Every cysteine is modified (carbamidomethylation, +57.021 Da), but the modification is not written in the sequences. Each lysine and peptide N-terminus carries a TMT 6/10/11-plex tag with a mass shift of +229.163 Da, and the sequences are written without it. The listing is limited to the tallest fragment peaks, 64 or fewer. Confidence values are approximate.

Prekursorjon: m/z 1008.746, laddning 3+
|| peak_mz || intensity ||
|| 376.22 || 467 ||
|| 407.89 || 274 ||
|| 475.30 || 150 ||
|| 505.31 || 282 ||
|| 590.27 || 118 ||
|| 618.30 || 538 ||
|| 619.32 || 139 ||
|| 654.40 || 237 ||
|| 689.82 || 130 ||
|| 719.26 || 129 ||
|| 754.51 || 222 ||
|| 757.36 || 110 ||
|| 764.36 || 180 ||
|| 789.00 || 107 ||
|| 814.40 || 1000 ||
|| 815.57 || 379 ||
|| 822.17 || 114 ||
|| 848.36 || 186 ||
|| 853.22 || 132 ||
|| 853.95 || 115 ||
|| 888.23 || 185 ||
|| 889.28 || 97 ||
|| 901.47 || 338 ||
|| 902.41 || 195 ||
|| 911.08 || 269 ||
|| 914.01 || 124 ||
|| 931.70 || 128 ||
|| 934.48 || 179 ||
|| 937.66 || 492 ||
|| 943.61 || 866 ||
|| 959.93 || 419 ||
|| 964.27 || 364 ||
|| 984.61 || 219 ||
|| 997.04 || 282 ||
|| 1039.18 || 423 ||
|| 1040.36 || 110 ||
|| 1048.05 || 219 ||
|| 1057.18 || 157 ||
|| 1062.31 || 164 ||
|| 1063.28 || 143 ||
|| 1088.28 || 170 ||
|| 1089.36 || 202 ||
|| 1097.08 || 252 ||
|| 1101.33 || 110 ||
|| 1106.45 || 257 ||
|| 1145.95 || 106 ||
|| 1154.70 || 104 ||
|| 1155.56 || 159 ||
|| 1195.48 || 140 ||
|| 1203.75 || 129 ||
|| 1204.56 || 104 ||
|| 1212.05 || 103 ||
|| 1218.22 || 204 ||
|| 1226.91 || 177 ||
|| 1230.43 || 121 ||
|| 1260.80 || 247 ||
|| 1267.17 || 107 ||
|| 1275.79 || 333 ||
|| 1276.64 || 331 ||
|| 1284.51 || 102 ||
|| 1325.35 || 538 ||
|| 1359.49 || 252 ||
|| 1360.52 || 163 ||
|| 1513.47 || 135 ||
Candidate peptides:
  SSSNDS[Phospho]VDEET[Phospho]AESDT[Phospho]SPVLEK	long shot, 10%
  SSSNDS[Phospho]VDEET[Phospho]AES[Phospho]DTSPVLEK	long shot, 10%
  SS[Phospho]SNDSVDEET[Phospho]AESDT[Phospho]SPVLEK	long shot, 10%
  S[Phospho]SSNDSVDEET[Phospho]AESDT[Phospho]SPVLEK	long shot, 10%
  anything else	toss-up, 60%
Measured neutral mass: 3023.216 Da
Interpreted peaks (first sequence): y5 814.40 | y3 618.30 | b21^2+ 1325.35 | y1 376.22 | y5 13C 815.57 | y6 901.47 | b21-H3PO4^2+ 1275.79 | y2 505.31 | y5^2+ 407.89 | b10 1359.49 | y7-H3PO4 984.61 | y6 13C 902.41 | b16^2+ 1062.31 | b10 13C 1360.52 | y3 13C 619.32 | b19^2+ 1203.75 | b9 1230.43 | b12-H3PO4^2+ 757.36 | b8 1101.33 | y9 1284.51

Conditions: The sample material stems from Homo sapiens. Proteins were digested with trypsin. The measurements used Orbitrap Fusion Lumos as the mass spectrometer and CID for fragmentation. Expect fragment mass errors of up to 0.5 m/z.